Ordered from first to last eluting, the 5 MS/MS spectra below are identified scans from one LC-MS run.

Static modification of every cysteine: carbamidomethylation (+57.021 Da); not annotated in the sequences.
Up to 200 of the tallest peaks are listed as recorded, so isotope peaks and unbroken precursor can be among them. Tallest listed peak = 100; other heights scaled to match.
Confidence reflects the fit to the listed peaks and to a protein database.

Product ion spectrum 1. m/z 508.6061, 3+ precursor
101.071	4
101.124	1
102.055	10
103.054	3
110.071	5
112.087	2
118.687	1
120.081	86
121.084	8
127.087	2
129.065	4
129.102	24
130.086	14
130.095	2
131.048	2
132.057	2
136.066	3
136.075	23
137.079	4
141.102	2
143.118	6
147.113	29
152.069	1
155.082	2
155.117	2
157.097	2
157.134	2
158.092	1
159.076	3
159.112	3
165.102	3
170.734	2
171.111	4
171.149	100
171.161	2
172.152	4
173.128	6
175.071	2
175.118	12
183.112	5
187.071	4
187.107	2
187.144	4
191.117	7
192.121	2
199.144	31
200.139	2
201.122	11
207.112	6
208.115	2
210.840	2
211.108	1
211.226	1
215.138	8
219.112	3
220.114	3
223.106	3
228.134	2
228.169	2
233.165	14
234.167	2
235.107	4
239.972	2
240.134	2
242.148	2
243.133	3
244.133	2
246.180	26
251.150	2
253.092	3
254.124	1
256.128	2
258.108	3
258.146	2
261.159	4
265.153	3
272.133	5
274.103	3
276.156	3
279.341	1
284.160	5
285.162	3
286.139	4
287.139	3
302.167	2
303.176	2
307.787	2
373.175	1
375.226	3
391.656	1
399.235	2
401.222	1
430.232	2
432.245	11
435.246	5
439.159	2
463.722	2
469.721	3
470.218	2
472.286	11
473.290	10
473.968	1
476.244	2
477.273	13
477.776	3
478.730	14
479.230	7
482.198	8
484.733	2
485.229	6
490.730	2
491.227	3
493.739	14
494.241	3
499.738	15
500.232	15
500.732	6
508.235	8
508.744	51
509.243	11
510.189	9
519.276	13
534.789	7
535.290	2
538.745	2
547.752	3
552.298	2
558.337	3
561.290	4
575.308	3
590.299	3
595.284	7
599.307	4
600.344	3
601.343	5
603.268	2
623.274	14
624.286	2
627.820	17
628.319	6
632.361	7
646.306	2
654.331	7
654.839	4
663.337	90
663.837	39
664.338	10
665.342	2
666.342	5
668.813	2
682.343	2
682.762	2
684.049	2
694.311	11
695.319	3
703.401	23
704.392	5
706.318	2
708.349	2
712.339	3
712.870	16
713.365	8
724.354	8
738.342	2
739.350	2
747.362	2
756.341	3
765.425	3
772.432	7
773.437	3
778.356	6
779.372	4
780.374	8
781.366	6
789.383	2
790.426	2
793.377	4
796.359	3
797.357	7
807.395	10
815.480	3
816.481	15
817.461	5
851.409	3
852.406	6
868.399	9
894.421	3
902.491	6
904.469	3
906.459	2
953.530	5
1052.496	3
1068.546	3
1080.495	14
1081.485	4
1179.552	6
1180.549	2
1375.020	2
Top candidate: VVAGEDHLAISGEVK
Confidence in the match: almost certain
Identified fragments: a(2) (171.149) | y(13)^2 (663.337) | y(13)^2 iso1 (663.837) | b(2) (199.144) | y(1) (147.113) | y(2) (246.180) | y(1)-H2O (129.102) | y(7) (703.401) | y(12)^2 (627.820) | y(14)^2 (712.870) | y(8) (816.481) | y(1)-NH3 (130.086) | y(9)^2 (477.273) | y(5) (519.276) | internal IS (201.122) | y(4) (432.245) | immonium E (102.055) | y(13)^2 iso2 (664.338) | y(14)^2 iso1 (713.365) | y(6) (632.361) | y(13)-H2O^2 (654.331) | y(10)^2 (534.789) | y(12)^2 iso1 (628.319) | internal VA-CO (143.118) | internal IS-CO (173.128) | y(9) (953.530) | immonium H (110.071) | internal IS-H2O (183.112) | internal VA (171.111) | y(11)^2 (599.307) | internal GE (187.071) | a(2) iso1 (172.152) | internal AG (129.065) | internal AG-CO (101.071) | internal GEV (286.139) | y(13)-H2O^2 iso1 (654.839) | y(9)^2 iso1 (477.776) | internal SGE (274.103) | internal DH (253.092) | y(11)-H2O^2 (590.299) | y(3) (375.226) | internal GE-CO (159.076) | internal AGE (258.108) | y(2)-H2O (228.169) | y(10)^2 iso1 (535.290) | internal GEDH (439.159) | internal ISG-H2O (240.134) | internal VAG (228.134) | internal HL (251.150) | internal ISG (258.146)

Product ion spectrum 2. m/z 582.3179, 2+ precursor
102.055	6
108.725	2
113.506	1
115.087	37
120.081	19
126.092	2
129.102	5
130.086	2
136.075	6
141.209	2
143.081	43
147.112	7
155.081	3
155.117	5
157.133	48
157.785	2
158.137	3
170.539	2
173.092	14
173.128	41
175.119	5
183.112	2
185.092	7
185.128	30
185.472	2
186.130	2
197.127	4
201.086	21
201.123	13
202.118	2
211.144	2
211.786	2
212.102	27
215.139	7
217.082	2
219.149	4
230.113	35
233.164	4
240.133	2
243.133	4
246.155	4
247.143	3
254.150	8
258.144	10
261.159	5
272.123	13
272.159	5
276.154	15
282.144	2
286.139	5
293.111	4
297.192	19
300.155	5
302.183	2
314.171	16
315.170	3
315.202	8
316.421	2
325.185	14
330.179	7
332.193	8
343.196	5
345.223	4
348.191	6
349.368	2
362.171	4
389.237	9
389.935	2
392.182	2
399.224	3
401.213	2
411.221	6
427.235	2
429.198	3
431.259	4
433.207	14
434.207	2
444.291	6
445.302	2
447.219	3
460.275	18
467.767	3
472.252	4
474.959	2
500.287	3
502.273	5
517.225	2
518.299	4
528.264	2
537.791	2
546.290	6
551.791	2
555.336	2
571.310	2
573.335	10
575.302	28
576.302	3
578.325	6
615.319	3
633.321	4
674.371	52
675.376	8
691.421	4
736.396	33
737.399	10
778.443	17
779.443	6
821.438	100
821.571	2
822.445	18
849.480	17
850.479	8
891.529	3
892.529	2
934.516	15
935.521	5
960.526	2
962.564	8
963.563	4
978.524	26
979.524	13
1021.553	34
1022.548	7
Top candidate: AASLFVDAIEK
Confidence in the match: almost certain
Identified fragments: y(7) (821.438) | y(6) (674.371) | internal AI-CO (157.133) | b(2) (143.081) | internal SL-CO (173.128) | a(2) (115.087) | b(3) (230.113) | y(9) (1021.553) | internal AI (185.128) | y(5) (575.302) | b(3)-H2O (212.102) | immonium F (120.081) | y(7) iso1 (822.445) | y(4) (460.275) | internal AIE (314.171) | y(2) (276.154) | y(8) (934.516) | b(4)-H2O (325.185) | internal FVDA (433.207) | internal SL (201.123) | y(2)-H2O (258.144) | y(3) (389.237) | y(6) iso1 (675.376) | a(4) (315.202) | internal ASL-H2O (254.150) | y(1) (147.112) | internal SLF-H2O (330.179) | internal IE-CO (215.139) | y(9) iso1 (1022.548) | internal SLF (348.191) | immonium E (102.055) | y(7)^2 (411.221) | internal LF (261.159) | y(9)-H2O^2 (502.273) | y(1)-H2O (129.102) | internal DAI (300.155) | b(4) (343.196) | internal ASL (272.159) | internal VDA (286.139) | y(8) iso1 (935.521) | internal FV-CO (219.149) | internal IE (243.133) | internal FVD (362.171) | internal LF-CO (233.164) | b(5)-H2O (472.252) | internal DAIE (429.198) | internal FV (247.143) | internal VDAI (399.224) | y(8)^2 (467.767) | internal AI-CO iso1 (158.137) | y(5) iso1 (576.302) | a(3) (202.118) | y(10)-H2O^2 (537.791) | internal SL-H2O (183.112) | y(1)-NH3 (130.086) | internal FVDA iso1 (434.207) | internal AI iso1 (186.130)

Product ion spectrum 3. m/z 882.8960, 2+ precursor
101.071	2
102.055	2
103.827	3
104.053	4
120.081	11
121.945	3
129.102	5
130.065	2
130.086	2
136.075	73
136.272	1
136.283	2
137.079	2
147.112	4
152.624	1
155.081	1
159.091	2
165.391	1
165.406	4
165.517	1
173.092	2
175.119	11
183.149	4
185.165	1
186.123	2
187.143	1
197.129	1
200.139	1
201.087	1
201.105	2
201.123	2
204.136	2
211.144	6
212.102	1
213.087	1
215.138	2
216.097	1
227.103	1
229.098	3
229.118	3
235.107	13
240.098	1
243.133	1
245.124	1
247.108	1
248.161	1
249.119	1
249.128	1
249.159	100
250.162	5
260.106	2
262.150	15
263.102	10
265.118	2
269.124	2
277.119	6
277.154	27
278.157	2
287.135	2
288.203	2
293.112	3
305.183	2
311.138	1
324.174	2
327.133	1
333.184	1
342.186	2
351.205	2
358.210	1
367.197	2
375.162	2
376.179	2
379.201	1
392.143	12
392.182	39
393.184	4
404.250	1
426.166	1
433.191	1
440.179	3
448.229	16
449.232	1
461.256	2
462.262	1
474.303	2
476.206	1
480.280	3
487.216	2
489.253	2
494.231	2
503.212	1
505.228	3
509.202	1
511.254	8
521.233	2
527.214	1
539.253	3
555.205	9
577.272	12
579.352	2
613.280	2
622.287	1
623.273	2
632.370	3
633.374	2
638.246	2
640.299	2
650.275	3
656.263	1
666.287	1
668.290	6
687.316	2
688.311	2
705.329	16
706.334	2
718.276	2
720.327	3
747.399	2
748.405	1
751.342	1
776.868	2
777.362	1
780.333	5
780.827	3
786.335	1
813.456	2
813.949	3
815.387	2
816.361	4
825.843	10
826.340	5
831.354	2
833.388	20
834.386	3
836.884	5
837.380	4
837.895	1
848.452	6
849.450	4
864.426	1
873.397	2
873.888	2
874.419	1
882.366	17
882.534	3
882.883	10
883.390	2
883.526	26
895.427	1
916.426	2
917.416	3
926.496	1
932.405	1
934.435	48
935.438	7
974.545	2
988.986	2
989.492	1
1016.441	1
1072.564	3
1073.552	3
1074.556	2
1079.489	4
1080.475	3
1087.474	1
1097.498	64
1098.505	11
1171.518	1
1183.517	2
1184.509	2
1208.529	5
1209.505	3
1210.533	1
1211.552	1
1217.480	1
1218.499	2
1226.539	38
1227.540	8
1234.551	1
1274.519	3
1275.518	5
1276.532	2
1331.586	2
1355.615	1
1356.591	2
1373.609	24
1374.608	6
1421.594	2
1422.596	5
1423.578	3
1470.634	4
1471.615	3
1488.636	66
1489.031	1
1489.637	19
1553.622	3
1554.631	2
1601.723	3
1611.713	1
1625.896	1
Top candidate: YIDFEYTQQEWSR
Confidence in the match: almost certain
Identified fragments: a(2) (249.159) | immonium Y (136.075) | y(11) (1488.636) | y(8) (1097.498) | y(7) (934.435) | b(3) (392.182) | y(9) (1226.539) | b(2) (277.154) | y(10) (1373.609) | y(6) (833.388) | y(11) iso1 (1489.637) | y(3) (448.229) | y(5) (705.329) | y(2) (262.150) | internal DF-CO (235.107) | y(4) (577.272) | internal DFE (392.143) | y(8) iso1 (1098.505) | y(1) (175.119) | immonium F (120.081) | internal DF (263.102) | internal DFEY (555.205) | a(4) (511.254) | y(9) iso1 (1227.540) | y(7) iso1 (935.438) | b(5) (668.290) | internal FE (277.119) | y(10) iso1 (1374.608) | a(2) iso1 (250.162) | y(9)-H2O (1208.529) | y(6)-NH3 (816.361) | y(8)-H2O (1079.489) | y(11)-H2O (1470.634) | b(3) iso1 (393.184) | y(11)-NH3 (1471.615) | internal FEY (440.179) | y(7)-NH3 (917.416) | internal EY (293.112) | b(4) (539.253) | internal ID (229.118) | y(8)-NH3 (1080.475) | y(12) (1601.723) | y(6) iso1 (834.386) | y(9)-NH3 (1209.505) | b(5)-H2O (650.275) | internal IDFE (505.228) | y(5) iso1 (706.334) | immonium Y iso1 (137.079) | immonium Q (101.071) | a(5) (640.299) | immonium E (102.055) | internal ID-CO (201.123) | y(7)-H2O (916.426) | b(6) (831.354) | immonium W (159.091) | internal YT (265.118) | b(2) iso1 (278.157) | b(4)-H2O (521.233) | y(10)-NH3 (1356.591) | internal TQQE (487.216) | b(7) (932.405) | internal YT-H2O (247.108) | y(2)-NH3 (245.124) | y(3) iso1 (449.232)

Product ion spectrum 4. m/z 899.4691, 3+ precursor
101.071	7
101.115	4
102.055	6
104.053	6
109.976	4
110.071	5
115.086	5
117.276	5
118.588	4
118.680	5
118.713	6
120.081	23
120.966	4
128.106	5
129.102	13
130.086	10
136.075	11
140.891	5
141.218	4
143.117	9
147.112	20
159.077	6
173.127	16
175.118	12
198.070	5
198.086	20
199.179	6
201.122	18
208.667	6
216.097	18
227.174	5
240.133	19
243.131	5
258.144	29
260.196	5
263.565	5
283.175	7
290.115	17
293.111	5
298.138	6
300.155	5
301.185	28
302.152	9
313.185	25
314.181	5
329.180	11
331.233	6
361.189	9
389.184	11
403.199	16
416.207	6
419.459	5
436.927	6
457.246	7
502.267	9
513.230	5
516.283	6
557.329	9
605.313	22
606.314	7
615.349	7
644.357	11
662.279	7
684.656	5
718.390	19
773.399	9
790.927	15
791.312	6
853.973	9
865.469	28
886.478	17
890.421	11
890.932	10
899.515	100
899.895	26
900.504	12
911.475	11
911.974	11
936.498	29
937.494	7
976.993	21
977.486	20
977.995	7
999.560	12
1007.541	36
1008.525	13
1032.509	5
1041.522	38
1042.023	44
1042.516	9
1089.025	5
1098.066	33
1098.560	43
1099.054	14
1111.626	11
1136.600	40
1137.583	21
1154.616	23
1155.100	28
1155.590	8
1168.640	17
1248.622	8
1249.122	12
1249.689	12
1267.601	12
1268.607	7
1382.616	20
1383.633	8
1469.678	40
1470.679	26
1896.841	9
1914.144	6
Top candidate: VTGMLLEMDQTEVLHLIESPEALK
Confidence in the match: almost certain
Identified fragments: y(18)^2 iso1 (1042.023) | y(19)^2 iso1 (1098.560) | y(18)^2 (1041.522) | y(19)^2 (1098.066) | b(3) (258.144) | y(20)^2 (1154.616) | y(17)^2 (976.993) | y(1) (147.112) | y(17)^2 iso1 (977.486) | b(3)-H2O (240.133) | b(2) (201.122) | y(8) (886.478) | internal TGM (290.115) | a(2) (173.127) | internal TGML (403.199) | y(19)^2 iso2 (1099.054) | y(1)-H2O (129.102) | y(22)^2 iso1 (1249.122) | y(9) (999.560) | b(4) (389.184) | y(16)^2 (911.475) | y(6) (644.357) | y(16)^2 iso1 (911.974) | y(1)-NH3 (130.086) | y(5) (557.329) | internal GML (302.152) | y(18)^2 iso2 (1042.516) | y(7) (773.399) | y(15)^2 (853.973) | b(5) (502.267) | a(4) (361.189) | y(22)^2 (1248.622) | y(17)^2 iso2 (977.995) | b(6) (615.349) | immonium Q (101.071) | immonium E (102.055) | internal PEA (298.138) | y(3) (331.233) | immonium M (104.053) | y(2) (260.196) | y(18)-H2O^2 (1032.509) | immonium H (110.071)

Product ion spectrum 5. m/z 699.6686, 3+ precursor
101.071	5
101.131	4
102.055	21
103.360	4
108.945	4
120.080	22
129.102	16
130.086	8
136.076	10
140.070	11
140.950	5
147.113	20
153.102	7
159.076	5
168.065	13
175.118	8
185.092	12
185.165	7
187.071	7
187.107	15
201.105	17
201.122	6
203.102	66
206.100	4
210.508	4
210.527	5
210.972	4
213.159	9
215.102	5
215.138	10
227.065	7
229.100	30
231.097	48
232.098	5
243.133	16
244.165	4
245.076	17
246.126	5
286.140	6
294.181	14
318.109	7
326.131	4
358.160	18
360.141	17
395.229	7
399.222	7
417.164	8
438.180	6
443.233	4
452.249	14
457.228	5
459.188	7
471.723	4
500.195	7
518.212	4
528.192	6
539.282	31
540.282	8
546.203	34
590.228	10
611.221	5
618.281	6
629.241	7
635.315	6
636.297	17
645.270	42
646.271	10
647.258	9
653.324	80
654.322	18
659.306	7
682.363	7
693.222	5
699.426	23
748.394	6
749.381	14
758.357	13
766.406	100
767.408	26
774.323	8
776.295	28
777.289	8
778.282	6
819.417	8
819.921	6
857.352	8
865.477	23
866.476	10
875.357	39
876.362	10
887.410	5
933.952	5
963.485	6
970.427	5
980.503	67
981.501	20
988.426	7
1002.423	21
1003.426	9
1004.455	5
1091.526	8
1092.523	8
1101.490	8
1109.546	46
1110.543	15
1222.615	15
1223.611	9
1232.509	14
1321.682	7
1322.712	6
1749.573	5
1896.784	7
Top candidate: TEPMMGEVLEDVLNSGTFK
Confidence in the match: almost certain
Identified fragments: y(7) (766.406) | y(6) (653.324) | y(9) (980.503) | a(2) (203.102) | b(2) (231.097) | y(10) (1109.546) | internal PMMGEV (645.270) | b(8) (875.357) | internal PMMGE (546.203) | y(5) (539.282) | internal PM (229.100) | b(7) (776.295) | y(7) iso1 (767.408) | y(8) (865.477) | immonium F (120.080) | immonium E (102.055) | y(9) iso1 (981.501) | y(1) (147.113) | internal LED (358.160) | y(6) iso1 (654.322) | y(6)-NH3 (636.297) | internal PM-CO (201.105) | internal PMM (360.141) | internal ED (245.076) | internal LE (243.133) | y(1)-H2O (129.102) | internal DV-CO (187.107) | y(10) iso1 (1110.543) | y(2) (294.181) | b(11) (1232.509) | y(7)-NH3 (749.381) | y(4) (452.249) | internal PMMGEV iso1 (646.271) | y(8) iso1 (866.476) | b(8) iso1 (876.362) | b(5) (590.228) | internal LE-CO (215.138) | internal VL (213.159) | b(6) (647.258) | b(8)-H2O (857.352) | y(10)-H2O (1091.526) | y(10)-H2O iso1 (1092.523) | y(5) iso1 (540.282) | internal PMMG (417.164) | y(1)-NH3 (130.086) | y(3) (395.229) | b(4) (459.188) | internal VL-CO (185.165) | internal ED-H2O (227.065) | b(6)-H2O (629.241) | internal GE (187.071) | internal MGE (318.109) | internal GEVL (399.222) | y(6)-H2O (635.315) | internal GEV (286.140) | y(7)-H2O (748.394) | y(9)-NH3 (963.485) | b(9)-H2O (970.427) | internal VLED (457.228) | internal DV (215.102) | internal GT (159.076) | b(2) iso1 (232.098) | y(17)^2 (933.952)

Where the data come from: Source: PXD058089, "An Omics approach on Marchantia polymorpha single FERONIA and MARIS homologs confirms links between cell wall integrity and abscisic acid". Source organism: Marchantia polymorpha. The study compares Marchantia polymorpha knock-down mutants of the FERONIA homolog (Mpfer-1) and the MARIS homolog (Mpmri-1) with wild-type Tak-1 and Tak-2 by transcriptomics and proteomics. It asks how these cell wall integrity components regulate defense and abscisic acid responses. Sample details: run type: fraction series; material: thallus with rhizoids; pooled conditions: Tak-1, Tak-2, Mpfer-1, Mpmri-1; extract: strong cation exchange fractionation; fraction: SCX fraction 7. Digestion enzyme: trypsin. For these measurements the instrument was Q Exactive Plus and fragmentation was done by HCD.